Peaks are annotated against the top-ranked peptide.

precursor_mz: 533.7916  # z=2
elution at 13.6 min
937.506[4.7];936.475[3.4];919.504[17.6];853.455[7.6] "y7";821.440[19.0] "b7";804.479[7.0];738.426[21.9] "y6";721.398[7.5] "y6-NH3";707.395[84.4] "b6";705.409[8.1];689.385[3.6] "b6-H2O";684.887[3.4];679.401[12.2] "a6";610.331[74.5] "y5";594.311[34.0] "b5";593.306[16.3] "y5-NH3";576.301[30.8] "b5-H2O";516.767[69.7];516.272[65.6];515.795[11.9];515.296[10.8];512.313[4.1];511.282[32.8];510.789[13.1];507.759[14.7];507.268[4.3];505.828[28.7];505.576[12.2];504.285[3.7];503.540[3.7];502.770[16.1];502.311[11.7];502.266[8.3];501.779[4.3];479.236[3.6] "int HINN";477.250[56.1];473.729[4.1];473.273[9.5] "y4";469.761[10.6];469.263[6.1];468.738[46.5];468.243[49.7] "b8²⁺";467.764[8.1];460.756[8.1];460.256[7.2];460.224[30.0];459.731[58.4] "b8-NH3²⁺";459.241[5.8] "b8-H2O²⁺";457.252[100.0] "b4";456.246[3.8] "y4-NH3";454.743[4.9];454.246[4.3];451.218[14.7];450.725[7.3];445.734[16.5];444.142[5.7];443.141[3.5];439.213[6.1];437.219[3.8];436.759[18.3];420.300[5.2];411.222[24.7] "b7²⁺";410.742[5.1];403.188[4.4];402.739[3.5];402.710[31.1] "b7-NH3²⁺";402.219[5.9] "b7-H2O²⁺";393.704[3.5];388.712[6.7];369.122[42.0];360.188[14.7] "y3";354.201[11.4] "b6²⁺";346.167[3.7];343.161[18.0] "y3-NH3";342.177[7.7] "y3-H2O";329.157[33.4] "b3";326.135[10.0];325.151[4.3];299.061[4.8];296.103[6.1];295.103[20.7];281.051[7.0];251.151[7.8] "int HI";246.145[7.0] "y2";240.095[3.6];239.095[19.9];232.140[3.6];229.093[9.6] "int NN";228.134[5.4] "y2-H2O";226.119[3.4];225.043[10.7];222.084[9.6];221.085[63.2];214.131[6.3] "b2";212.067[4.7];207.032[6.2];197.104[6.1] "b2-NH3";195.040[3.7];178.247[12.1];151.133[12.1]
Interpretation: GRDKHINNL - 0.99
Mods: none
Molecular formula: C44H75N17O14
Precursor mass error: +0.7 ppm
Bonds covered: 7 of 8
Organism: Homo sapiens

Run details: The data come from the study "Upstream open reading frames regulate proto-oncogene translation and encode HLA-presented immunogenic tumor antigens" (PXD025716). The biological source of the sample is Homo sapiens. Conditions of this sample: material: CD34-enriched hematopoietic progenitor cells from mobilized blood; clinical group: benign (no hematological malignancy); extract: HLA class I peptides (W6/32 immunoaffinity); method: nano-LC-MS/MS, Orbitrap Fusion Lumos, CID, positive. Prep note: protease digestion skipped. Precursor fragmentation: CID.